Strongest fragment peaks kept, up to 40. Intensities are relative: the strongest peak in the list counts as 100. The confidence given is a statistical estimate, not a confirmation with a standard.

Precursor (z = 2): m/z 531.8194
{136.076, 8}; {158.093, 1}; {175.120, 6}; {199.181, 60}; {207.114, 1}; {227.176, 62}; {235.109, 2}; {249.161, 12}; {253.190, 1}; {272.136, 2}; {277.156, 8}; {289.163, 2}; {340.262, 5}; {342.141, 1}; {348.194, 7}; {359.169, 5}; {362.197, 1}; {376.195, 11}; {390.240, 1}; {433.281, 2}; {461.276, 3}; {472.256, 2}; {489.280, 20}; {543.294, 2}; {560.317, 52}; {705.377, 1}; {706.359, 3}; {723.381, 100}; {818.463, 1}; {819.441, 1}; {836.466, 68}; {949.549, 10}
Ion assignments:
mz,ion
175.12,y1 +R
723.38,y5
362.20,y5++
836.47,y6 +I
949.55,y7 +L
227.18,b2 +IL
340.26,b3 +I
158.09,y1-NH3
705.38,y5-H2O
706.36,y5-NH3
818.46,y6-H2O
819.44,y6-NH3
199.18,a2
Putative peptide: ILIRQLER plus a sodium ion in place of a proton (+21.982 Da), site not determined (0.75) / other (0.25)
Measured neutral mass: 1061.624 Da

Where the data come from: Sample origin: Saccharomyces cerevisiae. Sample conditions: material: mitochondria; method: Orbitrap Exploris 480, DDA positive mode. Peptides were produced with trypsin as the protease.